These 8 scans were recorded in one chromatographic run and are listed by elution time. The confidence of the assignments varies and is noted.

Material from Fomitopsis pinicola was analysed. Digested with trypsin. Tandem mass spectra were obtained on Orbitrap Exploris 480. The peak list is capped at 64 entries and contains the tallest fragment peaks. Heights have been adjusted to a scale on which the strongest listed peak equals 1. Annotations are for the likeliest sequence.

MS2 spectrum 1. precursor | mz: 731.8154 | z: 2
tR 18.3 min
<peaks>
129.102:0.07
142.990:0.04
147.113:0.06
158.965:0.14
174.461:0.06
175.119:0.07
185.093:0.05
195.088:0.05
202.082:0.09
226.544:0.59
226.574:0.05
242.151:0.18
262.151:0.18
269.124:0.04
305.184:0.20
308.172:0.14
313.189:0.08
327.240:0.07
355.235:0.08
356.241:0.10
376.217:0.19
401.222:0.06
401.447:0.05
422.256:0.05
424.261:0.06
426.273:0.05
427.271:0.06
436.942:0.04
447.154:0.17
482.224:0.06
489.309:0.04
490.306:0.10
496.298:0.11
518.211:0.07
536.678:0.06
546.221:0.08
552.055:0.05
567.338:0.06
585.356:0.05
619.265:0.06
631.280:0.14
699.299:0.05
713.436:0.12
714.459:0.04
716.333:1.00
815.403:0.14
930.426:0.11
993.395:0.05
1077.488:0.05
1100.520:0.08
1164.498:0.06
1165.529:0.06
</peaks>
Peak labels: {"y1": 175.119, "y2": 262.151, "y7": 716.333, "y8": 815.403, "y9": 930.426, "y11": 1164.498, "y12++": 631.280, "b2": 202.082, "internal PSM[Oxidation]D": 447.154, "internal PSM[Oxidation]DV": 546.221}
Best match: SNPSM[Oxidation]DVPGANDSR [very strong]
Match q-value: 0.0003
Source protein: Amine oxidase (FOMPIDRAFT_102040, S8EXF9)
Neutral mass: 1461.616 Da

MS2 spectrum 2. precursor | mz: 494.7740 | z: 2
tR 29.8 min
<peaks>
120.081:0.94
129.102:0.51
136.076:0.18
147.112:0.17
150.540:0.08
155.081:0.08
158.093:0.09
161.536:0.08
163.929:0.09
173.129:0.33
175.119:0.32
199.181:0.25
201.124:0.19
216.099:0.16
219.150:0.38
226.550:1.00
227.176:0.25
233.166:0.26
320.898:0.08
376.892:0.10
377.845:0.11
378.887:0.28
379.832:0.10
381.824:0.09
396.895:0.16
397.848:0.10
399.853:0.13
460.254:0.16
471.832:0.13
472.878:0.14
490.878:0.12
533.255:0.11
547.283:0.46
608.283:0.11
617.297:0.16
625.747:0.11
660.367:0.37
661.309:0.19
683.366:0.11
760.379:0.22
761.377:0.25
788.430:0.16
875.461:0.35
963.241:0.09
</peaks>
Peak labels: {"y1": 175.119, "y4": 460.254, "y5": 547.283, "y6": 660.367, "y7": 788.430, "y8": 875.461, "b2": 201.124, "y1-NH3": 158.093, "a2": 173.129}
Best match: ISQISGLDR [very strong]
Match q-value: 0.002
Source protein: U2A'/phosphoprotein 32 family A C-terminal domain-containing protein (FOMPIDRAFT_1155463, S8EN78)
Neutral mass: 987.533 Da

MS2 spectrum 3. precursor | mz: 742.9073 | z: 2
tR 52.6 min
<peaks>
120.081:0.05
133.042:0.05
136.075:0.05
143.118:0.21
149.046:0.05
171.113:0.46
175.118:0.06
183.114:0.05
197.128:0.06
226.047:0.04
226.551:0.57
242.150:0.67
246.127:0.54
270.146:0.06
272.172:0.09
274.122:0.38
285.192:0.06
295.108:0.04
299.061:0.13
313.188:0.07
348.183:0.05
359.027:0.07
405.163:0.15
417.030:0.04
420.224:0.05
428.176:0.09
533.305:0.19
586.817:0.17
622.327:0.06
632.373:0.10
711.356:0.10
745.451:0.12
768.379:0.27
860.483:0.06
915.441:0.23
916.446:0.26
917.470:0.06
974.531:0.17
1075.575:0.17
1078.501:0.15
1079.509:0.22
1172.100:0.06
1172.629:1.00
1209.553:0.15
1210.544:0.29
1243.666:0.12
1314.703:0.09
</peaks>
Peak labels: {"y1": 175.118, "y4": 420.224, "y5": 533.305, "y6": 632.373, "y7": 745.451, "y8": 860.483, "y9": 974.531, "y10": 1075.575, "y11": 1172.629, "y11++": 586.817, "y12": 1243.666, "y13": 1314.703, "b2": 171.113, "b3": 242.150, "b4": 313.188, "a2": 143.118, "a4": 285.192, "internal APT": 270.146, "internal PTND": 428.176}
Best match: AVAAPTNDLVLSASR [very strong]
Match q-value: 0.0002
Neutral mass: 1483.800 Da
Probably co-isolated: C[Carbamidomethyl]IMYFGPNNNPR/2 at m/z 741.83, with y2 272.172, b2 274.122, b3 405.163, y6 711.356, y7 768.379, y8 915.441, y9 1078.501, y10 1209.553

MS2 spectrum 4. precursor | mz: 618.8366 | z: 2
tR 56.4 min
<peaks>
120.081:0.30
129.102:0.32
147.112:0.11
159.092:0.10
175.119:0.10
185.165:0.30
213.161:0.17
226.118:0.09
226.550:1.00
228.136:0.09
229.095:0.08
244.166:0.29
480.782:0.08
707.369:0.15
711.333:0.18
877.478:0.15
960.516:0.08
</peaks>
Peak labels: {"y1": 147.112, "y2": 244.166, "y7": 707.369, "y9": 877.478, "b2": 213.161, "y1-H2O": 129.102, "y10-CH4SO": 960.516, "a2": 185.165}
Best match: IVM[Oxidation]GLYGGSVPK [strong]
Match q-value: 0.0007
Source protein: Peptidyl-prolyl cis-trans isomerase (FOMPIDRAFT_1013814, S8G408)
Neutral mass: 1235.659 Da

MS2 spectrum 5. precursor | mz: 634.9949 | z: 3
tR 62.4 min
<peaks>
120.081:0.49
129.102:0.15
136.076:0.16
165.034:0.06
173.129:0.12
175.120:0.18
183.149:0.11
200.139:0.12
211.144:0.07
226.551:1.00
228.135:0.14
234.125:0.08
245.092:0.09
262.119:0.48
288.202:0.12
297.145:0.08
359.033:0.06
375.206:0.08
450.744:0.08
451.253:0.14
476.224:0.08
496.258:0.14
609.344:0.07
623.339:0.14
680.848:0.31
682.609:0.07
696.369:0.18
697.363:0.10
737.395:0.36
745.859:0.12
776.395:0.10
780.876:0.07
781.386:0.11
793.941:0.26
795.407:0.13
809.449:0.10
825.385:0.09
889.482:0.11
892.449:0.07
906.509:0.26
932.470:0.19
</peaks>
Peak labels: {"y1": 175.120, "y4": 496.258, "y5": 609.344, "y6": 696.369, "y7": 809.449, "y8": 906.509, "b7": 825.385, "y8-NH3": 889.482, "b4-H2O": 476.224, "immonium Y": 136.076}
Best match: ELHNPYAATPLSIASYR [strong]
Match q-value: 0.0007
Neutral mass: 1901.963 Da

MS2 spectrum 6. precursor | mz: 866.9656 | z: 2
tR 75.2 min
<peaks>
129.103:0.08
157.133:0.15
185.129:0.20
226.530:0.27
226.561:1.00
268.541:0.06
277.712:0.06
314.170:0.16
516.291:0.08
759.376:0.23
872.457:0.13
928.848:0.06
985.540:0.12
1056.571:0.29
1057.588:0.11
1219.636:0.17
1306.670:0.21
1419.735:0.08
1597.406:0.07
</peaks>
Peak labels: {"y4": 516.291, "y6": 759.376, "y7": 872.457, "y8": 985.540, "y9": 1056.571, "y10": 1219.636, "y11": 1306.670, "y12": 1419.735, "b2": 185.129, "b3": 314.170, "a2": 157.133}
Best match: ALELSYALINEQNVR [very strong]
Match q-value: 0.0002
Neutral mass: 1731.917 Da

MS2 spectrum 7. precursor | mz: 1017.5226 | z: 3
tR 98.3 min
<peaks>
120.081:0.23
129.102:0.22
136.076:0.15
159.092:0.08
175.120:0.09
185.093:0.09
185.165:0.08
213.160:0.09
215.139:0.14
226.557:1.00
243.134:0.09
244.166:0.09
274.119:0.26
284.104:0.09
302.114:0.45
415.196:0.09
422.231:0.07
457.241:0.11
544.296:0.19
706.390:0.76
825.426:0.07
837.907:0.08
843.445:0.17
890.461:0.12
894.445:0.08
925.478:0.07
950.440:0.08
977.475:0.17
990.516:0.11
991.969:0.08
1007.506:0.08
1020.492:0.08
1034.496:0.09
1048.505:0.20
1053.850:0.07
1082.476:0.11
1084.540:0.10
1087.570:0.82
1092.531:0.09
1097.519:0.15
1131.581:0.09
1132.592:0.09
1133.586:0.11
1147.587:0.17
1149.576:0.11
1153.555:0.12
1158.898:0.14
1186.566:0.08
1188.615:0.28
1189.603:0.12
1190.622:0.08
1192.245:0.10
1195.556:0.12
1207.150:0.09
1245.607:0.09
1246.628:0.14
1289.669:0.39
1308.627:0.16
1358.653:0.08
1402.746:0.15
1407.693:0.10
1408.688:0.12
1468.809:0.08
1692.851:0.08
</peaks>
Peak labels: {"y3": 457.241, "y8": 977.475, "y9": 1048.505, "y10": 1147.587, "y11": 1246.628, "b9": 1020.492, "y1-H2O": 129.102, "b12-H2O": 1358.653, "b15-NH3++": 837.907, "b16-NH3++": 894.445, "immonium F": 120.081, "immonium Y": 136.076}
Best match: VFNETFAPNLKDDVTIVVASGYNVYFK [weak]
Neutral mass: 3049.546 Da

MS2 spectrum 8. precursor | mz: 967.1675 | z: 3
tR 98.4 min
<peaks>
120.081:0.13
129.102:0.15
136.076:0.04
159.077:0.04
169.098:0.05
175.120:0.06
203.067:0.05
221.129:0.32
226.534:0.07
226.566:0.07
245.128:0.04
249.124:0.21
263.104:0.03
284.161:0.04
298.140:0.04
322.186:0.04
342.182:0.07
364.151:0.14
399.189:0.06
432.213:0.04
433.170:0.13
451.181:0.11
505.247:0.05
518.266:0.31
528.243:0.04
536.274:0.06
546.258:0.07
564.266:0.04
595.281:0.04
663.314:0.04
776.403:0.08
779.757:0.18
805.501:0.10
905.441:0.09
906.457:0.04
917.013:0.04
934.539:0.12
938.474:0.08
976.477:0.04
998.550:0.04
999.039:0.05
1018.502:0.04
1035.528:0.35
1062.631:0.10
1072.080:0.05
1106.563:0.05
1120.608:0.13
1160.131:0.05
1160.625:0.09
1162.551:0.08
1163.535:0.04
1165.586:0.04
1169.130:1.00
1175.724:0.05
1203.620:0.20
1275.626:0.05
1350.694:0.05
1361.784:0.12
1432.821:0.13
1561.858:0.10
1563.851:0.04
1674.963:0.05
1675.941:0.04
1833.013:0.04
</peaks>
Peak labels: {"y5": 595.281, "y8": 938.474, "y9": 1035.528, "y9++": 518.266, "y10": 1106.563, "y11": 1203.620, "y12": 1350.694, "b2": 159.077, "y1-H2O": 129.102, "y9-NH3": 1018.502, "internal PPF": 342.182, "immonium F": 120.081, "immonium Y": 136.076}
Best match: TGIGSATTYELVKDLFPAPPFVNYGNK [strong]
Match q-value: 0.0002
Source protein: NAD-binding protein (FOMPIDRAFT_160588, S8FYR4)
Neutral mass: 2898.481 Da